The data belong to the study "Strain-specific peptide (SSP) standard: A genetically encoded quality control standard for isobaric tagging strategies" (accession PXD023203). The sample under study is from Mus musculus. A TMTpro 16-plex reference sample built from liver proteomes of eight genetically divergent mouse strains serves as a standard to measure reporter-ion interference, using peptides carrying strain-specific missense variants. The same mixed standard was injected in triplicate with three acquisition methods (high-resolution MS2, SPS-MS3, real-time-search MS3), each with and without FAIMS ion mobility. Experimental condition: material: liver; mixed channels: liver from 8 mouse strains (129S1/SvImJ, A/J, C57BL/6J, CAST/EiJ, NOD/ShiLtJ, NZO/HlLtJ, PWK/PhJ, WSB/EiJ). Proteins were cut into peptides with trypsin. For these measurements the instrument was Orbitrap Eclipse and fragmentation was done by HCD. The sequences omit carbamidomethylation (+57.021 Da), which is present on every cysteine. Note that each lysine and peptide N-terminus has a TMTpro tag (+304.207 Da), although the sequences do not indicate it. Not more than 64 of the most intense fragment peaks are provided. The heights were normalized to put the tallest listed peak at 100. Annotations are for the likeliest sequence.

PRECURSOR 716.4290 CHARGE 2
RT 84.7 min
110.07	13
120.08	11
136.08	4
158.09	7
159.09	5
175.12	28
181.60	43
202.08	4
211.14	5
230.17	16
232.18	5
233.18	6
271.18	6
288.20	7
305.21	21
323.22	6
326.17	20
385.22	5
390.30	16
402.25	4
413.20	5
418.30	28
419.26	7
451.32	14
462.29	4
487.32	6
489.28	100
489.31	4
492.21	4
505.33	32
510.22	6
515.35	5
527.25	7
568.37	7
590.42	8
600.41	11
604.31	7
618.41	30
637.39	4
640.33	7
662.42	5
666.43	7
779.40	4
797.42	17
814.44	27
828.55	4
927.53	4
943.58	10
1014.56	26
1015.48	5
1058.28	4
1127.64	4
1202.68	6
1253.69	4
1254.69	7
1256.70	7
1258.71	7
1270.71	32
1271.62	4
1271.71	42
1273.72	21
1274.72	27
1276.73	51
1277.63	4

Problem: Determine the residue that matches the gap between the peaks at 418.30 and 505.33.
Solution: Here the gap is 87.03, a match for serine (S) with its residue mass of 87.03.

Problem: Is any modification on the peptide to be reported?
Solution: Modifications to report: none.

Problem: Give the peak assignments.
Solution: y1-NH3 158.09; y1 175.12; internal SN 202.08; internal IP 211.14; y2-NH3 271.18; y2 288.20; intact tag 305.21; internal PLD 326.17; y3-NH3 385.22; a1 390.30; y3 402.25; internal PLDS 413.20; b1 418.30; b2-H2O 487.32; y4 489.28; b2 505.33; internal PLDSN 527.25; a3 590.42; b3-H2O 600.41; y5 604.31; b3 618.41; internal PLDSNL 640.33; y7-NH3 797.42; y7 814.44; b5 828.55; y8 927.53; b6 943.58; y9 1014.56

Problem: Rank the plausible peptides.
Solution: ISIPLDSNLR
Confidence: very strong, 99%